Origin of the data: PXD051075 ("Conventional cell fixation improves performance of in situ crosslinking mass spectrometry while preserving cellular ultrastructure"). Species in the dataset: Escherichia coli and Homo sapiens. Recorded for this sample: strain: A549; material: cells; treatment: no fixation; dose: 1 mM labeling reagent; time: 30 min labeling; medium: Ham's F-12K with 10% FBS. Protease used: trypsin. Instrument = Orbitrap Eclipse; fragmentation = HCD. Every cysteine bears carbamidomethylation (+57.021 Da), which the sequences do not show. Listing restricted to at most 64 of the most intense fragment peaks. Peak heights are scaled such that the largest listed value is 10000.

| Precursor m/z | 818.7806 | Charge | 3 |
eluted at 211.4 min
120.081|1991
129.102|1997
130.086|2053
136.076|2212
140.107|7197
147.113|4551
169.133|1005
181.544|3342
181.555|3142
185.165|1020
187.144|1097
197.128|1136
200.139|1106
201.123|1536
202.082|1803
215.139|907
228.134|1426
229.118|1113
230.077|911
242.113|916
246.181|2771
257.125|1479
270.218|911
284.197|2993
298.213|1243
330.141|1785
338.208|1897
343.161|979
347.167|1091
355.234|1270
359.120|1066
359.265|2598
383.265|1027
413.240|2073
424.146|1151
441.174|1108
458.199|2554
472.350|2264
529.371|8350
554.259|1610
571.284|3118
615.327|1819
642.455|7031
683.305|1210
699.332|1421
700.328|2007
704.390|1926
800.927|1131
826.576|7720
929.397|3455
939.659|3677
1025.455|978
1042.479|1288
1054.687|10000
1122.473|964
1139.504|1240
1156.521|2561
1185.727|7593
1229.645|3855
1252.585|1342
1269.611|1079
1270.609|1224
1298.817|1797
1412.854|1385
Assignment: SNQQLENDLNLMDIK(prop)IGLLVK
Probability correct: 90%
PTMs: propionylation on K15; Monoisotopic mass: 2453.3200 Da; Mass error: +0.0 ppm; Explained intensity: 74%; Bond coverage: 18 of 20; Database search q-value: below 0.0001; From protein: Ras GTPase-activating-like protein IQGAP1 (IQGAP1, P46940)
Labelled peaks: 147.113 (y1) | 246.181 (y2) | 359.265 (y3) | 472.350 (y4) | 529.371 (y5) | 642.455 (y6) | 826.576 (y7) | 939.659 (y8) | 1054.687 (y9) | 1185.727 (y10) | 1298.817 (y11) | 1412.854 (y12) | 202.082 (b2) | 330.141 (b3) | 458.199 (b4) | 571.284 (b5) | 700.328 (b6) | 929.397 (b8) | 1042.479 (b9) | 1156.521 (b10) | 1269.611 (b11) | 129.102 (y1-H2O) | 130.086 (y1-NH3) | 441.174 (b4-NH3) | 554.259 (b5-NH3) | 683.305 (b6-NH3) | 1025.455 (b9-NH3) | 1139.504 (b10-NH3) | 1252.585 (b11-NH3) | 200.139 (internal LN-CO) | 201.123 (internal DL-CO) | 228.134 (internal LN) | 229.118 (internal DL) | 230.077 (internal ND) | 257.125 (internal QQ) | 270.218 (internal IK(prop)-CO) | 284.197 (internal IGL) | 298.213 (internal IK(prop)) | 343.161 (internal NDL) | 355.234 (internal K(prop)IG) | 359.120 (internal END) | 383.265 (internal GLLV) | 413.240 (internal DIK(prop)) | 1270.609 (b11 iso1)